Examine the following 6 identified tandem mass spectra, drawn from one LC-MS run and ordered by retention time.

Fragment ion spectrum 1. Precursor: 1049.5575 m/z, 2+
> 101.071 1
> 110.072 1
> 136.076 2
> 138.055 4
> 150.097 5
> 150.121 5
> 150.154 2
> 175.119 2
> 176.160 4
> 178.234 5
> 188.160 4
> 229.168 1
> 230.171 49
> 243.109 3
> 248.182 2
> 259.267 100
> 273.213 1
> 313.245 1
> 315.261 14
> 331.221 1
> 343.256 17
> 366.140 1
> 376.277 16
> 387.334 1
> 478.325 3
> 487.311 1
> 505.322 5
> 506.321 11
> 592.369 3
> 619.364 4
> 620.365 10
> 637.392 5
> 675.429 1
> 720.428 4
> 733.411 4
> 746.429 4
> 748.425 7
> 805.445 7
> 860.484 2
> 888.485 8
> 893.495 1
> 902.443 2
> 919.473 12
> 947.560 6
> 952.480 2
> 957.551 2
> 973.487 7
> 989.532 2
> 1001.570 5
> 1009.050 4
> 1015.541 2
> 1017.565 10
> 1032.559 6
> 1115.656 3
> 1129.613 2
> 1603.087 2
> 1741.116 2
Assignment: (tmt)-LYNQGM(ox)ILGENNEK(tmt) with an M+1 precursor (secure)
Protein: Leucine--tRNA ligase (leuS, P36430)
Protein's organism: Bacillus subtilis
Peak identities: 230.171 [whole tag] | 343.256 [b1] | 376.277 [y1] | 315.261 [a1] | 919.473 [y6] | 506.321 [b2] | 620.365 [b3] | 888.485 [b6-CH4SO] | 748.425 [b4] | 805.445 [b5] | 1032.559 [y7] | 505.322 [y2] | 1001.570 [b7-CH4SO] | 733.411 [y4] | 619.364 [y3] | 720.428 [a4] | 592.369 [a3] | 478.325 [a2] | 902.443 [y6-NH3] | 136.076 [imm(Y)] | 1015.541 [y7-NH3] | 952.480 [b6] | 487.311 [y2-H2O] | 101.071 [imm(Q)]

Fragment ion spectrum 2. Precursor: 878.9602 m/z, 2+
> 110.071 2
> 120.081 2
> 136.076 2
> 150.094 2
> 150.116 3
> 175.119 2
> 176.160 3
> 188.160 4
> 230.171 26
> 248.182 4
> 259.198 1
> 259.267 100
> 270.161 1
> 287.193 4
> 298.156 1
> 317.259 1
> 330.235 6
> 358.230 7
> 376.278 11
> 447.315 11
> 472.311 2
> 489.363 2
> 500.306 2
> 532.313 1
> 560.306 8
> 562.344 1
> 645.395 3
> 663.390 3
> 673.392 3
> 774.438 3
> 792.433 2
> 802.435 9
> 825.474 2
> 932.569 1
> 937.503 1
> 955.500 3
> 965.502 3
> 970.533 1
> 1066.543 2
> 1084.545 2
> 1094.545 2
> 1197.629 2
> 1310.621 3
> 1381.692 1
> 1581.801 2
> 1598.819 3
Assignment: (tmt)-GAW(ox)LEYETDAK(tmt) (probable)
Protein: DNA-directed RNA polymerase subunit beta (rpoB, P37870)
Protein's organism: Bacillus subtilis
Peak identities: 230.171 [whole tag] | 376.278 [y1] | 447.315 [y2] | 802.435 [b5] | 560.306 [b3] | 358.230 [b2] | 330.235 [a2] | 287.193 [b1] | 673.392 [b4] | 1310.621 [b9] | 955.500 [y6] | 645.395 [a4] | 663.390 [y4] | 965.502 [b6] | 774.438 [a5] | 1084.545 [y7] | 1094.545 [b7] | 792.433 [y5] | 1066.543 [y7-H2O] | 136.076 [imm(Y)] | 1197.629 [y8] | 259.198 [a1] | 937.503 [a6] | 562.344 [y3] | 532.313 [a3] | 1381.692 [y9-H2O]

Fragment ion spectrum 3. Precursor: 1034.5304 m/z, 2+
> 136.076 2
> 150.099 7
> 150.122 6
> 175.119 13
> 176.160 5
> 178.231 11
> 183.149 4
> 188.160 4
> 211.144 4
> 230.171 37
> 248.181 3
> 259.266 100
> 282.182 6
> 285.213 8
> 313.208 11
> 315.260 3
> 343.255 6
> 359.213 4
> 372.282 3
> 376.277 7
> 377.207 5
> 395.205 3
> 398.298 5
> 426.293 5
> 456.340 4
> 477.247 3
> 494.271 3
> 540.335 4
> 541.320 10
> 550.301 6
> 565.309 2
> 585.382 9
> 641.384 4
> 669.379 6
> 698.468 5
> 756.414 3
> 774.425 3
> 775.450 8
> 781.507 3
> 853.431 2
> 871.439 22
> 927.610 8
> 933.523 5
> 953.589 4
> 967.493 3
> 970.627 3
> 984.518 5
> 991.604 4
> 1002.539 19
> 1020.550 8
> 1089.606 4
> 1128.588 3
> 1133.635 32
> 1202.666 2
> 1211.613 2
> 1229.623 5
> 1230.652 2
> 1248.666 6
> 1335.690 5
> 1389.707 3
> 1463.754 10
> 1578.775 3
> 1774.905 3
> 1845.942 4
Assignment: (tmt)-M(ox)LNESN(deam)ISGTPLAVGYR (probable); (tmt)-M(ox)LN(deam)ESNISGTPLAVGYR (outside chance)
Too few site-determining ions to place the modification firmly.
Protein: Uncharacterized protein YfkD (yfkD, O34579)
Protein's organism: Bacillus subtilis
Peak identities (top candidate): 230.171 [whole tag] | 1133.635 [y11] | 871.439 [b6-CH4SO] | 1002.539 [y10-H2O] | 175.119 [y1] | 1020.550 [y10] | 775.450 [y7] | 669.379 [b4-CH4SO] | 282.182 [int. PLA] | 1248.666 [y12] | 933.523 [y9] | 377.207 [b1] | 426.293 [b2-CH4SO] | 1229.623 [b10-CH4SO] | 984.518 [b7-CH4SO] | 1335.690 [y13] | 540.335 [b3-CH4SO] | 756.414 [b5-CH4SO] | 1578.775 [y15] | 395.205 [y3] | 494.271 [y4] | 477.247 [y4-NH3] | 136.076 [imm(Y)] | 1230.652 [y12-H2O] | 565.309 [y5]

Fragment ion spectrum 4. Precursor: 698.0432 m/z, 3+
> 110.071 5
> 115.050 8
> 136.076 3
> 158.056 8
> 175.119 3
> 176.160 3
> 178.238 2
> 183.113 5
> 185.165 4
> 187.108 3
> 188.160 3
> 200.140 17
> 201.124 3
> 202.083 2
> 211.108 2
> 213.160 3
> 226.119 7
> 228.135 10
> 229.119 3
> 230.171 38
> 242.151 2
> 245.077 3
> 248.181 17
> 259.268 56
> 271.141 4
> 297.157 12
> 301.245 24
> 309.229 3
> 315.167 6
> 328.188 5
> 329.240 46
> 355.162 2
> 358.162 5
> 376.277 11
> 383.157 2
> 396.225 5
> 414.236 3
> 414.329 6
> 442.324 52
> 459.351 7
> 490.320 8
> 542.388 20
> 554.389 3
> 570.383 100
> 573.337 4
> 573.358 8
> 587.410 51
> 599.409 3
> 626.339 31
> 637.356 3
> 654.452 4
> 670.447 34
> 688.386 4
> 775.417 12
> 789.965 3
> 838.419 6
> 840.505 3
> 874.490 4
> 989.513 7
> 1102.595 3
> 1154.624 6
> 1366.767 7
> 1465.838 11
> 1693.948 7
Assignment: NLSVVSGGIVIDVSDM(ox)NK(tmt) (probable)
Protein: Uncharacterized FAD-linked oxidoreductase YvdP (yvdP, O06997)
Protein's organism: Bacillus subtilis
Peak identities: 230.171 [whole tag] | 200.140 [a2] | 775.417 [y5-CH4SO] | 297.157 [b3-H2O] | 376.277 [y1] | 228.135 [b2] | 573.358 [y3-CH4SO] | 490.320 [y2] | 989.513 [y7-CH4SO] | 315.167 [b3] | 396.225 [b4-H2O] | 688.386 [y4-CH4SO] | 874.490 [y6-CH4SO] | 637.356 [y3] | 1102.595 [y8-CH4SO] | 414.236 [b4] | 211.108 [b2-NH3]

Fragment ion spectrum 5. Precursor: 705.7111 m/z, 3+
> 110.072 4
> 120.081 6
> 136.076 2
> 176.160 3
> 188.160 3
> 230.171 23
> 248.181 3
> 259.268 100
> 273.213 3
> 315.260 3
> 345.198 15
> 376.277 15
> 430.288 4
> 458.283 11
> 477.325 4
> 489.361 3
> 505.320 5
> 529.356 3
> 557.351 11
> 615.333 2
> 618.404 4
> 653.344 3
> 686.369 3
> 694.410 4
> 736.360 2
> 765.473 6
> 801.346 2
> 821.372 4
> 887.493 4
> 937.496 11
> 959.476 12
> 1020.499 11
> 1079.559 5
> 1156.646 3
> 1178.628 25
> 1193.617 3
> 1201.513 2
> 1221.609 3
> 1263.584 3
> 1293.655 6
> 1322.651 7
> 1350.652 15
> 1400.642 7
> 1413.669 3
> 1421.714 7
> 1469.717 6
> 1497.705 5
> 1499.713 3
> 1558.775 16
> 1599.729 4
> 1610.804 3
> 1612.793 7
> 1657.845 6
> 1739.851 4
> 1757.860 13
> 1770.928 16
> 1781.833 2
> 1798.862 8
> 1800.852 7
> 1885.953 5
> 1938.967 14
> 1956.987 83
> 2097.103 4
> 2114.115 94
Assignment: (tmt)-DLVHQDVYEFLEK(tmt), carrying a sodium ion in place of a proton (+21.982 Da) at an undetermined site (probable)
Protein: Carboxylesterase (est, O32232)
Protein's organism: Bacillus subtilis
Peak identities: 230.171 [whole tag] | 1558.775 [y10] | 1770.928 [y12] | 345.198 [b1] | 1350.652 [b9] | 376.277 [y1] | 959.476 [b6] | 458.283 [b2] | 557.351 [b3] | 1322.651 [a9] | 1421.714 [y9] | 1657.845 [y11] | 1293.655 [y8] | 120.081 [imm(F)] | 765.473 [y4] | 505.320 [y2] | 110.072 [imm(H)] | 618.404 [y3] | 1739.851 [b12] | 430.288 [a2] | 694.410 [b4] | 1156.646 [y7] | 1193.617 [a8] | 529.356 [a3] | 1221.609 [b8] | 1610.804 [b11] | 136.076 [imm(Y)]

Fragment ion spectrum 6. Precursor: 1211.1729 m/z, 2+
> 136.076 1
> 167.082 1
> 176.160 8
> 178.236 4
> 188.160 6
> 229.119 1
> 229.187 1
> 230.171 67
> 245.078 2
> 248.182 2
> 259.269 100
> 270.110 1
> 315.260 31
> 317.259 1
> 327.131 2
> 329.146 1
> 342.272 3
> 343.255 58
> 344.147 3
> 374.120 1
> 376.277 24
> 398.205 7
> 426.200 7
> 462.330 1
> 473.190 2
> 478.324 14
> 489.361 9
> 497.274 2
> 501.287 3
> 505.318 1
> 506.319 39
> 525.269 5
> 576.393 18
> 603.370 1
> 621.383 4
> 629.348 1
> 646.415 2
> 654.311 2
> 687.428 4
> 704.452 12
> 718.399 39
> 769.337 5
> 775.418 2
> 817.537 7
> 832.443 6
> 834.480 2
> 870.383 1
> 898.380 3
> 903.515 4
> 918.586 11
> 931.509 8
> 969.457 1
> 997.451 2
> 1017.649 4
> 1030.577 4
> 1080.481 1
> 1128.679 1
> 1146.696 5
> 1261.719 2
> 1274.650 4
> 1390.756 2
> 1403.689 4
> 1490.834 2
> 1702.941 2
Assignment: (tmt)-LYPN(deam)GGVVEDEVTLQSIK(tmt) with an M+1 precursor (probable)
Protein: DNA-directed RNA polymerase subunit beta (rpoB, P37870)
Protein's organism: Bacillus subtilis
Peak identities: 230.171 [whole tag] | 343.255 [b1] | 506.319 [b2] | 718.399 [b4] | 315.260 [a1] | 376.277 [y1] | 576.393 [y3] | 478.324 [a2] | 704.452 [y4] | 918.586 [y6] | 489.361 [y2] | 931.509 [b7] | 817.537 [y5] | 426.200 [int. PN(deam)GGV] | 832.443 [b6] | 1146.696 [y8] | 525.269 [int. PN(deam)GGVV] | 1017.649 [y7] | 1403.689 [b11] | 903.515 [a7] | 1030.577 [b8] | 687.428 [y4-NH3] | 1274.650 [b10] | 344.147 [int. VED] | 1702.941 [y14] | 1390.756 [y10] | 473.190 [int. VEDE] | 1261.719 [y9] | 775.418 [b5] | 245.078 [int. ED] | 327.131 [int. PN(deam)GG] | 374.120 [int. EDE] | 229.119 [int. VE] | 329.146 [int. N(deam)GGV] | 270.110 [int. PN(deam)G] | 136.076 [imm(Y)] | 1128.679 [y8-H2O] | 603.370 [b3]

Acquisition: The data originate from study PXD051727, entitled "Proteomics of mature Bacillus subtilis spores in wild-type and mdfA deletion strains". The sample material stems from Bacillus subtilis PY79. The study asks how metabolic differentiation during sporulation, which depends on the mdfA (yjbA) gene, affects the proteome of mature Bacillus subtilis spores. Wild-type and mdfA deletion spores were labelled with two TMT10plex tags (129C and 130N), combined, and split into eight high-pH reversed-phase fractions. Sample details: strain: PY79; material: mature spores; extract: high pH reversed-phase peptide fraction; fraction: 3. Protease for the digest: trypsin. Acquisition was done on Orbitrap Fusion.